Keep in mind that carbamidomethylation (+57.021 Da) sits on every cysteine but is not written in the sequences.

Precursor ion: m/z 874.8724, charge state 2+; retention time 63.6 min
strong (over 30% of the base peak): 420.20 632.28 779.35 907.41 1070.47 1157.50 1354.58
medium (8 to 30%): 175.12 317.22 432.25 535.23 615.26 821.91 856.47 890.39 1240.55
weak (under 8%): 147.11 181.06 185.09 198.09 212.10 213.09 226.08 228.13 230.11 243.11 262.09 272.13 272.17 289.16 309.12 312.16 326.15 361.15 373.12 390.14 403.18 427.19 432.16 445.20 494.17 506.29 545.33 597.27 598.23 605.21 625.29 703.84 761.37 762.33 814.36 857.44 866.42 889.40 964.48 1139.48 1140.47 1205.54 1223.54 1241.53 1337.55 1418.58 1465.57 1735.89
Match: TTQNM(+15.99)SYQFPDMNR (secure, 99%)
Modified residues: oxidation on M5
Molecular formula: C72H109N21O26S2
Error: +0.5 ppm
Matched intensity: 73%
Backbone bonds with an ion: 11 of 13
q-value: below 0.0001
Observed mass: 1747.730 Da
What each peak is: 175.12 = y1 | 185.09 = b2-18 | 212.10 = internal TQ-18 | 213.09 = internal PD | 230.11 = internal TQ | 243.11 = internal QN | 262.09 = internal NM(+15.99) | 272.13 = y2-17 | 289.16 = y2 | 390.14 = internal QNM(+15.99) | 403.18 = y3-17 | 420.20 = y3 | 427.19 = b4-18 | 445.20 = b4 | 535.23 = y4 | 615.26 = y5-17 | 632.28 = y5 | 762.33 = y6-17 | 779.35 = y6 | 889.40 = y7-18 | 907.41 = y7 | 1070.47 = y8 | 1140.47 = y9-17 | 1157.50 = y9 | 1240.55 = y10-64 | 1354.58 = y11-64 | 1418.58 = y11

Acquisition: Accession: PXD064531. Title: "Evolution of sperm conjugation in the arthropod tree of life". Sample details: organism: Cuerna striata; material: spermatostyles (pooled from several males); extract: SDS-PAGE gel slice, in-gel tryptic digest; fraction: gel slice 2. Protease used: trypsin. MS/MS acquired on Orbitrap Fusion Lumos.